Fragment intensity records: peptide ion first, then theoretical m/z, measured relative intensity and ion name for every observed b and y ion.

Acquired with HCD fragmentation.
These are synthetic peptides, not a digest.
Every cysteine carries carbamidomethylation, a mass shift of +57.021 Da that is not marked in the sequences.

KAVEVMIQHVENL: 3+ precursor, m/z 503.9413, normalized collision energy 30
-----
[132.102,70] <y1>
[200.139,16] <b2>
[214.629,1] <b4^2+>
[246.145,17] <y2>
[299.208,15] <b3>
[329.683,2] <b6^2+>
[375.187,1] <y3>
[386.225,1] <b7^2+>
[428.250,35] <b4>
[474.256,1] <y4>
[518.784,85] <b9^2+>
[527.319,100] <b5>
[568.318,51] <b10^2+>
[611.315,5] <y5>
[632.840,85] <b11^2+>
[658.359,62] <b6>
[689.861,98] <b12^2+>
[691.361,27] <y12^2+>
[739.373,10] <y6>
[771.443,12] <b7>
[899.502,25] <b8>
[983.498,2] <y8>
[1036.561,6] <b9>
-----

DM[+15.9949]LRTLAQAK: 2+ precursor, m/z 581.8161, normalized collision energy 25
-----
[147.113,38] <y1>
[218.150,47] <y2>
[263.070,7] <b2>
[346.208,10] <y3>
[376.154,1] <b3>
[409.215,9] <b7^2+>
[417.246,11] <y4>
[450.785,5] <y8^2+>
[473.245,26] <b8^2+>
[508.763,13] <b9^2+>
[524.303,100] <y9^2+>
[530.330,2] <y5>
[532.255,4] <b4>
[631.377,6] <y6>
[633.302,3] <b5>
[746.387,14] <b6>
[787.478,3] <y7>
[817.424,31] <b7>
[900.562,2] <y8>
[945.482,47] <b8>
[1016.519,52] <b9>
-----

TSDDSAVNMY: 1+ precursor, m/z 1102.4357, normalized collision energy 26
-----
[182.081,1] <y1>
[189.087,3] <b2>
[304.114,5] <b3>
[313.122,16] <y2>
[419.141,28] <b4>
[427.165,14] <y3>
[506.173,15] <b5>
[526.233,16] <y4>
[577.210,89] <b6>
[597.270,5] <y5>
[676.278,100] <b7>
[684.302,3] <y6>
[790.321,50] <b8>
[914.356,1] <y8>
[921.362,95] <b9>
-----

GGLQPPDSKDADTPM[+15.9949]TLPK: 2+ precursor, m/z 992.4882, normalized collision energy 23
-----
[228.134,3] <b3>
[244.166,22] <y2>
[356.193,11] <b4>
[665.325,4] <b7>
[702.385,3] <y6>
[803.433,26] <y7>
[814.895,100] <y15^2+>
[870.909,14] <b17^2+>
[989.497,3] <y9>
[1181.543,15] <b12>
[1319.651,3] <y12>
[1628.784,3] <y15>
[1740.811,3] <b17>
-----

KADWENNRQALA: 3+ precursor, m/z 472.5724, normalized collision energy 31
-----
[200.139,6] <b2>
[203.139,13] <y2>
[315.166,19] <b3>
[501.246,10] <b4>
[507.741,37] <b8^2+>
[571.771,77] <b9^2+>
[607.289,100] <b10^2+>
[630.288,8] <b5>
[663.831,10] <b11^2+>
[672.379,7] <y6>
[786.422,8] <y7>
-----

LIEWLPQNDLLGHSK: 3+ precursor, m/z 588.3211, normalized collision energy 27
-----
[147.113,1] <y1>
[227.175,28] <b2>
[234.145,3] <y2>
[271.158,1] <y5^2+>
[327.700,1] <y6^2+>
[356.218,8] <b3>
[371.204,2] <y3>
[428.225,7] <y4>
[442.235,1] <y8^2+>
[506.265,1] <y9^2+>
[541.309,7] <y5>
[542.297,9] <b4>
[554.791,100] <y10^2+>
[611.333,25] <y11^2+>
[654.393,5] <y6>
[655.381,7] <b5>
[704.373,9] <y12^2+>
[768.894,31] <y13^2+>
[825.436,5] <y14^2+>
[880.493,1] <b7>
[883.463,8] <y8>
[1011.522,2] <y9>
[1108.575,43] <y10>
[1109.563,24] <b9>
[1221.659,3] <y11>
[1222.647,2] <b10>
[1407.738,1] <y12>
-----

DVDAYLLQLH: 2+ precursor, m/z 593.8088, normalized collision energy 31
-----
[156.077,52] <y1>
[215.103,83] <b2>
[269.161,50] <y2>
[312.197,1] <y5^2+>
[330.130,100] <b3>
[393.729,4] <y6^2+>
[397.219,30] <y3>
[401.167,39] <b4>
[510.303,60] <y4>
[564.230,9] <b5>
[623.388,53] <y5>
[677.314,4] <b6>
[786.451,48] <y6>
[790.398,1] <b7>
[857.488,22] <y7>
[972.515,52] <y8>
-----

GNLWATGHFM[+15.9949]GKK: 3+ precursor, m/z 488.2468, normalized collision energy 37
-----
[147.113,51] <y1>
[172.072,100] <b2>
[240.136,44] <y4^2+>
[275.208,5] <y2>
[285.156,13] <b3>
[332.229,10] <y3>
[382.200,17] <y6^2+>
[410.710,16] <y7^2+>
[461.234,24] <y8^2+>
[471.235,6] <b4>
[479.265,11] <y4>
[496.753,36] <y9^2+>
[589.792,10] <y10^2+>
[626.333,24] <y5>
[646.334,4] <y11^2+>
[763.392,7] <y6>
[820.413,21] <y7>
[921.461,13] <y8>
[992.498,12] <y9>
-----

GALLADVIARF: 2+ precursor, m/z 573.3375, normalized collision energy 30
-----
[129.066,2] <b2>
[166.086,3] <y1>
[242.150,70] <b3>
[322.187,5] <y2>
[355.234,11] <b4>
[393.224,12] <y3>
[426.271,5] <b5>
[452.766,1] <y8^2+>
[490.798,1] <b10^2+>
[506.309,21] <y4>
[509.308,1] <y9^2+>
[541.298,2] <b6>
[605.377,22] <y5>
[640.366,3] <b7>
[720.404,55] <y6>
[753.451,1] <b8>
[791.441,100] <y7>
[904.525,37] <y8>
[980.589,2] <b10>
[1017.609,3] <y9>
-----

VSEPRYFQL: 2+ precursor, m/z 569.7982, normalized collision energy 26
-----
[132.102,14] <y1>
[187.108,27] <b2>
[260.160,7] <y2>
[316.150,4] <b3>
[407.229,1] <y3>
[412.227,7] <y6^2+>
[440.222,4] <b7^2+>
[476.748,2] <y7^2+>
[504.251,16] <b8^2+>
[520.264,1] <y8^2+>
[569.304,4] <b5>
[570.292,10] <y4>
[726.393,3] <y5>
[732.367,7] <b6>
[823.446,100] <y6>
[879.436,36] <b7>
[952.489,36] <y7>
[1007.495,32] <b8>
[1039.521,53] <y8>
-----

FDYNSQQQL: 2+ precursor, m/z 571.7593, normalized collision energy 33
-----
[132.102,74] <y1>
[260.160,32] <y2>
[263.103,100] <b2>
[388.219,11] <y3>
[426.166,42] <b3>
[540.209,42] <b4>
[627.241,55] <b5>
[755.299,21] <b6>
[883.358,15] <b7>
-----